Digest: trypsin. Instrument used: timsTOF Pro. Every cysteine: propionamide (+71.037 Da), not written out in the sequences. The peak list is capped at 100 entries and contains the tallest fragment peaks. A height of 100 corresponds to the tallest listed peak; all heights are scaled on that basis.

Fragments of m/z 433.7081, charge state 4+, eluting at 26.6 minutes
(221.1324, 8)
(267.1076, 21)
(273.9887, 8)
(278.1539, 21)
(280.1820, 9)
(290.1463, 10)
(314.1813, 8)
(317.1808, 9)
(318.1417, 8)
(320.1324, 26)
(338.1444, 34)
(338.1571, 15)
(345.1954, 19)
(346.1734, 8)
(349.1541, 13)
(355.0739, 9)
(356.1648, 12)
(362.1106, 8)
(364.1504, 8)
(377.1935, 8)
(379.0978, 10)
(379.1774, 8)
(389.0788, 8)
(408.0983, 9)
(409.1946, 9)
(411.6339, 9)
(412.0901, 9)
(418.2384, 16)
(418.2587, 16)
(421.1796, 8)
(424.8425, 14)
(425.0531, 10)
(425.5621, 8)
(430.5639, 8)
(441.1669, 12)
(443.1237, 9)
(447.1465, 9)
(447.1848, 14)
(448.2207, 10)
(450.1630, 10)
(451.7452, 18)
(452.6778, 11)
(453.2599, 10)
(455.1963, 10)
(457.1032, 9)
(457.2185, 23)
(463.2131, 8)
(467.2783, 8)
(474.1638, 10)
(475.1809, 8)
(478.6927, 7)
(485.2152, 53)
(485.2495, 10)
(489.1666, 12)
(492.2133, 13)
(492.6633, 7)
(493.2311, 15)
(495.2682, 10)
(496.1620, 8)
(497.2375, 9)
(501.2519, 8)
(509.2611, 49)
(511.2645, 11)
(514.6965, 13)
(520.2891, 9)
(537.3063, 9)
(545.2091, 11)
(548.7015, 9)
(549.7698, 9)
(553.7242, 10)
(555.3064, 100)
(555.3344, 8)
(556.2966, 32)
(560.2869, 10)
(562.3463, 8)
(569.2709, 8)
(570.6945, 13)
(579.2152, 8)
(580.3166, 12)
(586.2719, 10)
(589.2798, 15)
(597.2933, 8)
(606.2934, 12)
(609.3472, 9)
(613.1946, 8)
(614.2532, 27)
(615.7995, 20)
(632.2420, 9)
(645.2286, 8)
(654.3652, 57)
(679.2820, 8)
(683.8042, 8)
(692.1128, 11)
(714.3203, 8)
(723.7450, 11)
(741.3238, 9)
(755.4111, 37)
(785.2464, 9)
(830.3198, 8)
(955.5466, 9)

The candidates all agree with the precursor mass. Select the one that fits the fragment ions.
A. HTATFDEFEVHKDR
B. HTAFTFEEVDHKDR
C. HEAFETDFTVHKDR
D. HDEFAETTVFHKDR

The answer is C. Matches among the b and y ions: 5 for A, 5 for B, 13 for C and 6 for D.

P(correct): 0.99
Assignments:
  267.1076 b2
  278.1539 y4^2+
  290.1463 y2
  320.1324 b3-H2O
  338.1444 b3
  349.1541 b6-H2O^2+
  364.1504 int(TDF)
  418.2384 y3
  451.7452 y7^2+
  457.2185 a4
  463.2131 int(DFTV)
  485.2152 b4
  485.2495 int(FTVH)
  509.2611 y8^2+
  555.3064 y4
  614.2532 b5
  615.7995 y10-NH3^2+
  654.3652 y5
  755.4111 y6
  830.3198 b7